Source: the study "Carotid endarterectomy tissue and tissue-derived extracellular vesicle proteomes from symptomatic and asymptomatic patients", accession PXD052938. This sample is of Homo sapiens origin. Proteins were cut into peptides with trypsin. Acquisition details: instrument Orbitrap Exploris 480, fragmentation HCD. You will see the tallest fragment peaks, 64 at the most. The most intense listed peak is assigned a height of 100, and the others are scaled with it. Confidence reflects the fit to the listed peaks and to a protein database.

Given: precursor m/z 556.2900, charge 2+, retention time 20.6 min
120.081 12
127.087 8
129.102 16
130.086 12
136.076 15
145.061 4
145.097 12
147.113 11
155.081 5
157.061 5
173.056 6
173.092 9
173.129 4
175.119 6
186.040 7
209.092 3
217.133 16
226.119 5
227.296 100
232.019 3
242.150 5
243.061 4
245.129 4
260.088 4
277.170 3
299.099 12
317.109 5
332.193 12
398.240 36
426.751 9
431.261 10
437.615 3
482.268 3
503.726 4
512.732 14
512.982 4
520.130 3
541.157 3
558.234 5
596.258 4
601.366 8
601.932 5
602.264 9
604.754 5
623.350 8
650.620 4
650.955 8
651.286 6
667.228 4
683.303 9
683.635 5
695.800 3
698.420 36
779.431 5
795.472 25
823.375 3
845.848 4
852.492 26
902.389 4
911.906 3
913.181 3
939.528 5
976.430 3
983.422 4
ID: GN(+0.98)SGPPGIVGQK
Conf.: firm, 98%
Formula: C47H78N14O17; Calculated monoisotopic mass: 1110.5669 Da; Bond coverage: 8 of 11; Protein's organism: Homo sapiens; Measured neutral mass: 1110.565 Da; Residues whose order the peaks leave open: G1-N2, G7-I8, G10-Q11
Ions assigned: 129.10 y1-H2O; 130.09 y1-NH3; 145.06 a2; 147.11 y1; 173.06 b2; 243.06 b3-NH3; 260.09 b3; 299.10 b4-H2O; 317.11 b4; 332.19 y3; 398.24 y8 2+; 426.75 y9 2+; 431.26 y4; 601.37 y6; 698.42 y7; 795.47 y8; 852.49 y9; 939.53 y10